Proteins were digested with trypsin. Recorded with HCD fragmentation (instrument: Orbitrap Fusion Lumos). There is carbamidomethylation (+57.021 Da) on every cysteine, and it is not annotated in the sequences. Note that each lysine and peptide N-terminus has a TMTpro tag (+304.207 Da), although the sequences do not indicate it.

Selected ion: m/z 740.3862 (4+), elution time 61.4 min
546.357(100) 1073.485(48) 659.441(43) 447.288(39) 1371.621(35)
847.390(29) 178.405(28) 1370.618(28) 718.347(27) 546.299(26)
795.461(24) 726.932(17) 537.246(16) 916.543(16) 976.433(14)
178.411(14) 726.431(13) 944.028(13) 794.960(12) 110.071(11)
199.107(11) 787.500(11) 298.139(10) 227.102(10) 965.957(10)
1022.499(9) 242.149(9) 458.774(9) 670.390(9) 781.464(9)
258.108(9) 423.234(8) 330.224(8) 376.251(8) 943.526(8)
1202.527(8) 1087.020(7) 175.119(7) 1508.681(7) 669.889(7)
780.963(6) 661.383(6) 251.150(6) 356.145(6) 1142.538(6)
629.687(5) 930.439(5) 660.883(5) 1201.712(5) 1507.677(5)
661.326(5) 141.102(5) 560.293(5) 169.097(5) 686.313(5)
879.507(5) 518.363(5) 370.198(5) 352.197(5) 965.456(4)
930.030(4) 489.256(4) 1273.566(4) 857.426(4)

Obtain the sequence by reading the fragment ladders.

The neutral mass of the precursor (m/z 740.3862, 4+) is 2957.516 Da.

y ions, from the C-terminus, starting at water plus a proton (19.018):
y1 175.119: +156.101 = R
y? 546.299: +371.180 = an unread stretch
y? 661.326: +115.027 = D
y? 718.347: +57.021 = G
y? 847.390: +129.043 = E
y? 976.433: +129.043 = E
y? 1073.485: +97.052 = P
y? 1202.527: +129.042 = E
y? 1273.566: +71.039 = A
y? 1370.618: +97.052 = P
y? 1507.677: +137.059 = H
The gap from the last y ion to the whole peptide (MH+) is 1450.85, which corresponds to an unread stretch

We read the b series from the N-terminus, starting from a proton (1.007):
b1 376.251: +375.244 = A with the terminal +304.21
b2 447.288: +71.037 = A
b3 546.357: +99.069 = V
b4 659.441: +113.084 = L/I
b5 787.500: +128.059 = Q
b6 916.543: +129.043 = E
b? 1201.712: +285.169 = an unread stretch

b 1201.712 plus y 1507.677 differs from the neutral mass plus two protons by 250.14 = a gap consistent with H + L/I

So far the sequence reads AAVLQE(285.169 Da)(250.14 Da)HPAEPEEGD(371.180 Da)R, with masses in place of the unread parts. L = Leu or Ile.

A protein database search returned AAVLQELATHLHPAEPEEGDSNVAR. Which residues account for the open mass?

Gap 285.169 -> LAT (285.169)
Gap 250.14 -> HL (250.143)
Gap 371.180 -> SNVA (371.180)
The whole peptide comes to 2957.517 Da, against 2957.516 measured.

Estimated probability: 0.99
Annotated peaks: {"175.119": "y1+", "546.299": "y5+", "661.326": "y6+", "718.347": "y7+", "847.390": "y8+", "976.433": "y9+", "1073.485": "y10+", "537.246": "y10++", "1202.527": "y11+", "1273.566": "y12+", "1370.618": "y13+", "1507.677": "y14+", "965.456": "y18++", "376.251": "b1+", "447.288": "b2+", "546.357": "b3+", "659.441": "b4+", "787.500": "b5+", "916.543": "b6+", "1201.712": "b9+", "669.889": "b10++", "726.431": "b11++", "794.960": "b12++", "943.526": "b15++", "660.883": "b10-H2O++", "518.363": "a3+", "141.102": "int PA-CO", "169.097": "int PA", "199.107": "int EP-CO", "227.102": "int EP", "242.149": "int LQ", "251.150": "int HL", "258.108": "int QE", "298.139": "int PAE", "352.197": "int THL", "356.145": "int EPE", "423.234": "int LATH", "489.256": "int THLH", "110.071": "immonium H", "661.383": "b10-H2O++ iso1", "670.390": "b10++ iso1", "726.932": "b11++ iso1", "944.028": "b15++ iso1", "965.957": "y18++ iso1", "1371.621": "y13+ iso1", "1508.681": "y14+ iso1"}